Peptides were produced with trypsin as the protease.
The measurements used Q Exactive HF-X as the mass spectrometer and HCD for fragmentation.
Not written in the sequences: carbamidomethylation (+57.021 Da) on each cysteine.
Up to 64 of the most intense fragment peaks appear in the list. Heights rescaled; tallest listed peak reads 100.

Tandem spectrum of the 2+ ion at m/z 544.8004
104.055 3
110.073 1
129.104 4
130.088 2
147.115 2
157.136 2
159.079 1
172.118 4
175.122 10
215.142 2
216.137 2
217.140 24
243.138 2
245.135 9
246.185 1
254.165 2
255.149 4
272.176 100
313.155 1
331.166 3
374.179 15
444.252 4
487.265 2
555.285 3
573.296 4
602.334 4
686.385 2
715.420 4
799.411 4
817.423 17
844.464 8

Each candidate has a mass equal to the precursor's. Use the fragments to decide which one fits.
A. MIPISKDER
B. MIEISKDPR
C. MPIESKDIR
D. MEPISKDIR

Option: B; peptide: MIEISKDPR.

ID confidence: 99%
Assigned peaks: 272.176 y2, 217.140 a2, 817.423 b7, 374.179 b3, 175.122 y1, 245.135 b2, 844.464 y7, 602.334 y5, 715.420 y6, 444.252 internal ISKD, 255.149 y2-NH3, 799.411 b7-H2O, 104.055 imm. M, 331.166 internal SKD, 487.265 b4, 216.137 internal SK, 254.165 y2-H2O, 243.138 internal IE, 215.142 internal IE-CO, 313.155 internal SKD-H2O